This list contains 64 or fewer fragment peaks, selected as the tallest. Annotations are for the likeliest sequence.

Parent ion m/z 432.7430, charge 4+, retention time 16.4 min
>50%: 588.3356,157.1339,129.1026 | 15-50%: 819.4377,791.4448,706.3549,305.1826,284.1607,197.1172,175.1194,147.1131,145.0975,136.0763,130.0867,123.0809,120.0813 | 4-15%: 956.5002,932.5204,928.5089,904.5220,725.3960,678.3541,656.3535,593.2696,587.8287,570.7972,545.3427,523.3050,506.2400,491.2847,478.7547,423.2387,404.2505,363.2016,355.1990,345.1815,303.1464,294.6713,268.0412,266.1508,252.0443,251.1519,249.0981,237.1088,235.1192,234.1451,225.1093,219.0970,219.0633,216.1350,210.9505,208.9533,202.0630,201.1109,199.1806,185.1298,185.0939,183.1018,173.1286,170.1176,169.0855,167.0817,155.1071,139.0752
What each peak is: 147.1131 y1 +K, 234.1451 y2 +S, 305.1826 y3 +A, 404.2505 y4 +V, 491.2847 y5 +S, 588.3356 y6 +P, 294.6713 y6++, 725.3960 y7 +H, 363.2016 y7++, 185.1298 b2 +AI, 129.1026 y1-H2O, 130.0867 y1-NH3, 216.1350 y2-H2O, 157.1339 a2, 266.1508 internal PSV-H2O, 284.1607 internal PSV, 355.1990 internal PSVA, 506.2400 internal YRGE, 136.0763 immonium Y
ID: AIYRGESLIHPSVASK
Assignment confidence: 0.99
Elemental formula: C77H126N22O23
Calculated monoisotopic mass: 1726.9366 Da
Precursor mass error: +3.6 ppm
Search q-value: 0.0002
Protein: Transcriptional regulatory protein LiaR (liaR, A0A0K2G7I0)
Protein's organism: Nitrospira moscoviensis
Order not fixed by the main ion series: A1-I2, Y3-I9

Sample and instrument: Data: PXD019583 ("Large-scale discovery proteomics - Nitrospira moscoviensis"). organism=Nitrospira moscoviensis. Sample conditions: strain: M-1; genome: NZ_CP011801.1; material: cells; medium: NOB mineral salts medium with nitrite; setting: membrane bioreactor, steady state; extract: membrane protein fraction (DDM solubilised). Cleaved with trypsin. Data acquired on Q Exactive.